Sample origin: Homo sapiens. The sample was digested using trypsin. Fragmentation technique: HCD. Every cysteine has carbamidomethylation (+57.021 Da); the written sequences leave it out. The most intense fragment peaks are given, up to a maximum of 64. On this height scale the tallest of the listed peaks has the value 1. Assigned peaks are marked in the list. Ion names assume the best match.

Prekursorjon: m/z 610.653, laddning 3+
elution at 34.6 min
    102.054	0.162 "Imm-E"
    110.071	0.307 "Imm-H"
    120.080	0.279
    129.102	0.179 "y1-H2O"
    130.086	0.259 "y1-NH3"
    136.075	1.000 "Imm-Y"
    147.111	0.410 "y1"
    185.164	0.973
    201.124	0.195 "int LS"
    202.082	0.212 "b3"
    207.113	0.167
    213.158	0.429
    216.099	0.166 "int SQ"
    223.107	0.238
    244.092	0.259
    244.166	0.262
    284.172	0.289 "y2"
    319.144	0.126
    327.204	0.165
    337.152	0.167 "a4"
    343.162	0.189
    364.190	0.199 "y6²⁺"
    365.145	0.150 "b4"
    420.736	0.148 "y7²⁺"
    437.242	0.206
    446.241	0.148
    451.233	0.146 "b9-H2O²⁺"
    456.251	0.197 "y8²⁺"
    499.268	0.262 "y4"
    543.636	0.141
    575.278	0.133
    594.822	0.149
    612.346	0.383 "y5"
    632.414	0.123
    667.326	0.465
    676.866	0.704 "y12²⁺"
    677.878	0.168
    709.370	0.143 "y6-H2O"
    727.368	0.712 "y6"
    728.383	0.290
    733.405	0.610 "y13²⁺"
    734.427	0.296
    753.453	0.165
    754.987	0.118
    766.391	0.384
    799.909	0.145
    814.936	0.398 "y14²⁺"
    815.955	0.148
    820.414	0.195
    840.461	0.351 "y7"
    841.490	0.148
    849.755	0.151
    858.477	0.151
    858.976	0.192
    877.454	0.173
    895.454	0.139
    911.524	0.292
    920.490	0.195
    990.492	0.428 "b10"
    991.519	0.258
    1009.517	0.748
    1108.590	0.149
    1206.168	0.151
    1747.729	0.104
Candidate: GGSYLGREVALDLSQHK
Confidence in the match: 99%
Could also be: none
Modifications: none
Explained intensity: 47%
Backbone bonds with an ion: 10 of 16
Protein: Sulfhydryl oxidase 1 (QSOX1, O00391)
Protein positions: 195-211
Taxon: Homo sapiens